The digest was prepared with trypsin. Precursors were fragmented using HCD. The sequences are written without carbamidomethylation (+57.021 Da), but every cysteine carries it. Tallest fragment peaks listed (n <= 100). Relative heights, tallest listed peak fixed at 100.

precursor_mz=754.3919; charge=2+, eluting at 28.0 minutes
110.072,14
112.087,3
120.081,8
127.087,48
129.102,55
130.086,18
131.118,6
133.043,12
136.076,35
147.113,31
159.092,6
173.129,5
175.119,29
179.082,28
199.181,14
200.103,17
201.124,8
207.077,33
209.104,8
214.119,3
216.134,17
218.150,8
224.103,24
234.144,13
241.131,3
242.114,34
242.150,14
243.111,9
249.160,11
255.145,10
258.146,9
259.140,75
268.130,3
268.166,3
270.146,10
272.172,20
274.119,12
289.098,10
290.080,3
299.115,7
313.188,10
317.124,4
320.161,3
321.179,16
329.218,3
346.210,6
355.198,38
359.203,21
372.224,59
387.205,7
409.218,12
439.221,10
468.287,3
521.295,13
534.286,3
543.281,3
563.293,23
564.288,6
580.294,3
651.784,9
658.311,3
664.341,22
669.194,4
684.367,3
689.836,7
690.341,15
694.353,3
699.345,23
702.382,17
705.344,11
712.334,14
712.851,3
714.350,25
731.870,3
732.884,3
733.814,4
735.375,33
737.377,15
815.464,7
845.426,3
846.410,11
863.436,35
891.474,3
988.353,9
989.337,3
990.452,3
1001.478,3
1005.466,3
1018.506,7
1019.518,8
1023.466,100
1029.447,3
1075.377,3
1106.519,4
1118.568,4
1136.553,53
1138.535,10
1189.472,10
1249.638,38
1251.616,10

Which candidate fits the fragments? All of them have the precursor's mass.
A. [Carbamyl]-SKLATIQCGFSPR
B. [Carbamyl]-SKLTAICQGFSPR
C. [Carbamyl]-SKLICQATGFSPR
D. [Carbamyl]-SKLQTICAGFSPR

It's C: [Carbamyl]-SKLICQATGFSPR. Matched b and y fragment ions: 8 for A, 9 for B, 13 for C and 8 for D.

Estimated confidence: very high, 99%
Assignments:
- 112.087: Imm-R-NH3
- 120.081: Imm-F
- 133.043: Imm-C(cam)
- 175.119: y1
- 200.103: int QA
- 241.131: b2-H2O
- 242.114: b2-NH3
- 255.145: y2-NH3
- 259.140: b2
- 272.172: y2
- 289.098: int CQ
- 355.198: b3-NH3
- 359.203: y3
- 372.224: b3
- 387.205: b6^2+
- 563.293: y5
- 664.341: y6
- 735.375: y7
- 845.426: y8-H2O
- 846.410: y8-NH3
- 863.436: y8
- 1005.466: y9-H2O
- 1023.466: y9
- 1136.553: y10
- 1249.638: y11